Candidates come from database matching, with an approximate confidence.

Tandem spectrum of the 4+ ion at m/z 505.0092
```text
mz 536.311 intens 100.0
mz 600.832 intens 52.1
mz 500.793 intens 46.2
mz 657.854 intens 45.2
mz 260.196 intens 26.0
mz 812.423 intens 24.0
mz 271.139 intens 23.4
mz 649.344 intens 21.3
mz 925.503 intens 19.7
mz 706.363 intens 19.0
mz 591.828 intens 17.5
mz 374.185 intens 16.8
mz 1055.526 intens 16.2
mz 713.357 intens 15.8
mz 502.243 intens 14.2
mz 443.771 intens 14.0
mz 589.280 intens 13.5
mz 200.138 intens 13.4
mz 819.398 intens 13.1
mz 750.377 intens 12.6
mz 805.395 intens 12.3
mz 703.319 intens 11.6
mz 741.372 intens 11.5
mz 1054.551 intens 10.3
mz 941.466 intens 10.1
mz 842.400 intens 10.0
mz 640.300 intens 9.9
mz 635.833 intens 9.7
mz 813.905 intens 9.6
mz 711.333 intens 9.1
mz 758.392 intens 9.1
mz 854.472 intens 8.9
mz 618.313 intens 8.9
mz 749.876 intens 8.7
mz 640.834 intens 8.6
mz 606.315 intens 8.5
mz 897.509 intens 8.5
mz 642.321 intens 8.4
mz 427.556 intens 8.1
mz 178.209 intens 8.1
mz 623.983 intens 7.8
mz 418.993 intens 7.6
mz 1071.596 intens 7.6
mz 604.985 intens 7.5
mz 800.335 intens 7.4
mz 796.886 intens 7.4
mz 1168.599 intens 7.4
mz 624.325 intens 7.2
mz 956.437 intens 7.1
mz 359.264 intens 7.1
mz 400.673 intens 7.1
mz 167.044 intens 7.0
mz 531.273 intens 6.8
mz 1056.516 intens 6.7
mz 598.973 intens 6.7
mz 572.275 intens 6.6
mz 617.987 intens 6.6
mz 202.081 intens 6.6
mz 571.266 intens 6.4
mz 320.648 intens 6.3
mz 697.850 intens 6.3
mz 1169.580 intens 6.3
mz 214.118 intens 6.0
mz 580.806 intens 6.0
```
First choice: MK[+114.0429]QSNNEANLREEVLK
ID confidence: 99%
Formula: C82H141N27O30S | Calculated mass: 2016.0058 Da | Explained intensity: 54% | Cleavages seen: 10 of 15 | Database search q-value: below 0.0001 | Protein match: Programmed cell death 6-interacting protein (PDCD6IP, Q8WUM4) | Position in protein: 639-654 | Residues whose order the peaks leave open: M1-K2, L10-E13, L15-K16
What each peak is: y2 at 260.20 | y3 at 359.26 | y7^2 at 443.77 | y8^2 at 500.79 | y9^2 at 536.31 | y10^2 at 600.83 | y11^2 at 657.85 | y13^2 at 758.39 | b2 at 374.19 | b3 at 502.24 | b4 at 589.28 | b5 at 703.32 | y10-H2O^2 at 591.83 | y11-NH3^2 at 649.34 | y12-NH3^2 at 706.36 | y13-NH3^2 at 749.88 | y14-NH3^2 at 813.91 | b4-H2O at 571.27 | b6-NH3 at 800.34 | b6-NH3^2 at 400.67 | int(SN) at 202.08 | int(K[+114.0429]QSN) at 572.28 | y13-NH3^2 iso1 at 750.38

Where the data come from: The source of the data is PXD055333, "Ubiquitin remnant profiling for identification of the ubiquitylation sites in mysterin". The sample derives from Homo sapiens. Digestion: trypsin. How were the spectra acquired? On Orbitrap Fusion Lumos, using HCD.